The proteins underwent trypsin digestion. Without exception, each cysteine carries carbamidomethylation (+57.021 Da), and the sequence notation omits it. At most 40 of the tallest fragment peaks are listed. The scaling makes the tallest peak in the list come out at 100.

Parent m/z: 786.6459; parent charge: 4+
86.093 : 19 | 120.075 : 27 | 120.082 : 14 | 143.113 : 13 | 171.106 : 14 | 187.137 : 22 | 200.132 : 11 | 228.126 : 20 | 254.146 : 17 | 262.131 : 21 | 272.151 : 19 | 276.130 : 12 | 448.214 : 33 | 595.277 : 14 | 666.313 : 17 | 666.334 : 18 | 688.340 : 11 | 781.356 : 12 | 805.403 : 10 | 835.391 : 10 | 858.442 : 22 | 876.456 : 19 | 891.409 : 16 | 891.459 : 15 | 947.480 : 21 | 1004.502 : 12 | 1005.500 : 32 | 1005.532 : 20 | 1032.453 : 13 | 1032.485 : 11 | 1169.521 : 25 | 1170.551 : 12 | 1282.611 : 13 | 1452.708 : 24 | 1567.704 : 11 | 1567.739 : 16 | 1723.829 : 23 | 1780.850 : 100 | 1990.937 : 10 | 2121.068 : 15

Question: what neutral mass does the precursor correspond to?
3142.554 Da. Working: subtract the proton mass 1.00728 from the m/z, then multiply by 4.

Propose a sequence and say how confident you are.
VATLTDFGAFLNLGGVDGLLHNHDAFWDK
Match probability: 0.99

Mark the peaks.
1780.850 y16, 448.214 y3, 1005.500 b10-H2O, 1169.521 y9, 1452.708 y12, 1723.829 y15, 858.442 b9-H2O, 947.480 y17²⁺, 876.456 b9, 666.334 y5, 254.146 b3-H2O, 1567.739 y13, 2121.068 y19, 120.082 imm. F, 595.277 y4, 1032.453 y8, 1282.611 y10, 1004.502 y18²⁺, 781.356 y6, 805.403 b8, 1990.937 y18-NH3

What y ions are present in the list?
y3, y4, y5, y6, y8, y9, y10, y12, y13, y15, y16, y17, y18 and y19.

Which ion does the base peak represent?
That's y16 at m/z 1780.850, in other words the last 16 residues (GGVDGLLHNHDAFWDK), charge 1+.

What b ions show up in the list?
b8 and b9.

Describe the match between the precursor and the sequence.
Error +1.0 ppm vs. calculated m/z 786.6451.